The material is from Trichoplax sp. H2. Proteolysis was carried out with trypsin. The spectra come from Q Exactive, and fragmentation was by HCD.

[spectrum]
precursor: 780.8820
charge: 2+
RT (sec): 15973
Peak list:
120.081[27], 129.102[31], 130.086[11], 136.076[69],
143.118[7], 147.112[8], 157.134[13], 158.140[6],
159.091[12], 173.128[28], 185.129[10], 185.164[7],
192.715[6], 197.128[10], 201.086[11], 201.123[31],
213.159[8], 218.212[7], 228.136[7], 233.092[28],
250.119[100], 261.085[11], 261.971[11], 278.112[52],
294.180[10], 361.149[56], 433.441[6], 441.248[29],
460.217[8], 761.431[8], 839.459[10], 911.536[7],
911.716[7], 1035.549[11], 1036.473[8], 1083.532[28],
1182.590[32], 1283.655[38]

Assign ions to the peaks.
147.112 = y1+ +K | 294.180 = y2+ +F | 441.248 = y3+ +F | 839.459 = y7+ | 1083.532 = y9+ +ED | 1182.590 = y10+ +V | 1283.655 = y11+ +T | 278.112 = b2+ +NY | 129.102 = y1-H2O+ | 130.086 = y1-NH3+ | 261.085 = b2-NH3+ | 361.149 = b3-H2O+ | 460.217 = b4-H2O+ | 250.119 = a2+ | 173.128 = internal TV-CO | 201.123 = internal TV | 120.081 = imm F | 136.076 = imm Y

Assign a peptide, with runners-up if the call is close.
NYTVEDGDIIFFK
Confidence: 99%
Competing matches: none

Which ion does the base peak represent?
Identity of m/z 250.119: a2+ - the first 2 residues (NY), charge 1+, minus CO.

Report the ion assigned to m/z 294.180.
m/z 294.180 is y2+: the last 2 residues (FK), charge 1+.

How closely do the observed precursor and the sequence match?
The calculated m/z comes out at 780.8827, for an error of -0.9 ppm.

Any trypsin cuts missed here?
None were missed.